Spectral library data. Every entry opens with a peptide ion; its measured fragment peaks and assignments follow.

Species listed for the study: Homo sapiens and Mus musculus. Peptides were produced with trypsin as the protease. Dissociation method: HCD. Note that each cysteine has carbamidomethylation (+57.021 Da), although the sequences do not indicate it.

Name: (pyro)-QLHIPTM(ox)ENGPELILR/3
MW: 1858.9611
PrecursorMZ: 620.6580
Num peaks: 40
110.0711 306 H immonium
120.0806 401
129.1022 619
136.0756 360
147.1125 477
175.1191 270 y1
199.1797 336
228.1339 404
242.1499 287
244.1283 241
272.1233 641
370.7374 470 y6++
379.2071 383
401.2871 335 y3
492.2925 368
514.3707 531 y4
584.3949 233
608.8470 432
643.4174 331 y5
672.8693 372
673.3686 394 b6
690.3947 229
701.3838 316
701.8823 566
728.3901 339
736.8965 664
740.4675 595 y6
757.9283 259
758.4308 500
793.4404 999
794.4615 353
797.4905 507 y7
814.9682 527
815.4578 377
815.9507 563
871.9912 360
894.4973 244 y8-NH3
911.5344 454 y8
1023.5571 264 y9-NH3
1216.6666 239
Confidence: 0.99